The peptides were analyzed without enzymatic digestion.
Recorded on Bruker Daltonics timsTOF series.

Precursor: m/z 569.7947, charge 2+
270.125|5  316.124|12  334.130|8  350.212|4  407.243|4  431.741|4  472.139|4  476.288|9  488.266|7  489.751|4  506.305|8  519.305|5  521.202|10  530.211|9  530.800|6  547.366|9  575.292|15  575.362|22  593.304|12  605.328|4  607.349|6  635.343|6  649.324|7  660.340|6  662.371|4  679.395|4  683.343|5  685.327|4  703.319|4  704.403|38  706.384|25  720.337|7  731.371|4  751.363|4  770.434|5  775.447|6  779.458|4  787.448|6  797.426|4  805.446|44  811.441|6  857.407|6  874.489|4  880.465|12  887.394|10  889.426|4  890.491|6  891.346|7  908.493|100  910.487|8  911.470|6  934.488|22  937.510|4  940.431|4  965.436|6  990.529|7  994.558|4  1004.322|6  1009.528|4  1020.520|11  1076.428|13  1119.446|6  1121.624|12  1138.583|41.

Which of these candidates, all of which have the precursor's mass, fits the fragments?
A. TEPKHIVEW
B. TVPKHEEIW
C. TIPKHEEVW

The peptide is TEPKHIVEW (A).

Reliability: 99%
Assigned peaks: [(316.12, "y2-H2O"), (334.13, "y2"), (350.21, "int. HIV"), (476.29, "int. PKHI"), (575.29, "b5-H2O"), (575.36, "int. PKHIV"), (593.30, "b5"), (683.34, "y5"), (704.40, "int. PKHIVE"), (706.38, "b6"), (787.45, "b7-H2O"), (805.45, "b7"), (811.44, "y6"), (890.49, "y7-H2O"), (908.49, "y7"), (934.49, "b8"), (1020.52, "y8-NH3"), (1138.58, "p")]